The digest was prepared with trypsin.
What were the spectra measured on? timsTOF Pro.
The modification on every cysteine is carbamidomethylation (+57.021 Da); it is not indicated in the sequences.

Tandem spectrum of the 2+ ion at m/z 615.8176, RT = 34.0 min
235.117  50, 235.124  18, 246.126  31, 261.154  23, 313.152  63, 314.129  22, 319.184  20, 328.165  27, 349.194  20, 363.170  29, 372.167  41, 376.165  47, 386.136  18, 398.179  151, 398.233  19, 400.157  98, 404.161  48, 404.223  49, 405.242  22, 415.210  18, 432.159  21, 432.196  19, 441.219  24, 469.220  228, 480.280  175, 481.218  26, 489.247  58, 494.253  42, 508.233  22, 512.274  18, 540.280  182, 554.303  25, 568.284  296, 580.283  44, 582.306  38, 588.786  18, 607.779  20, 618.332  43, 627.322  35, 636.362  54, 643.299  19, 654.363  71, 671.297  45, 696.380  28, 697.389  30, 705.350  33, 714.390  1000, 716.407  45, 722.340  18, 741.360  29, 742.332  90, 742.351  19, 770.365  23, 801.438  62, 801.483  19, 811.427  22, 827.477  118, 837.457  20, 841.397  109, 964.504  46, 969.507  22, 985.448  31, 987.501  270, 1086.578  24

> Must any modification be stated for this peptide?
Nope.

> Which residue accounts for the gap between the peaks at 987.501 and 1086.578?
The peaks are 99.077 apart, matching valine (V) with residue mass 99.068.

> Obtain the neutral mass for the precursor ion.
Mass (neutral) 1229.621 Da, computed as (m/z − 1.00728) × 2.

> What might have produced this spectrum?
SGVCIPHYAVK
How sure: confident, 99%
Competing matches: n/a

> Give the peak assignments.
480.280,y4
714.390,y6
827.477,y7
987.501,y8
494.253,y8^2
1086.578,y9
404.161,b4
985.448,b9
349.194,y6-17^2
376.165,a4
372.167,int. HYA
398.179,int. PHY
469.220,int. PHYA
508.233,int. CIPH
568.284,int. PHYAV

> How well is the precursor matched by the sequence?
-1.6 ppm, based on a calculated m/z of 615.8186.

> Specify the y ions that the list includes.
y4, y6, y7, y8 and y9.

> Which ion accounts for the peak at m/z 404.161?
Identity of m/z 404.161: b4 - the first 4 residues (SGVC), charge 1+.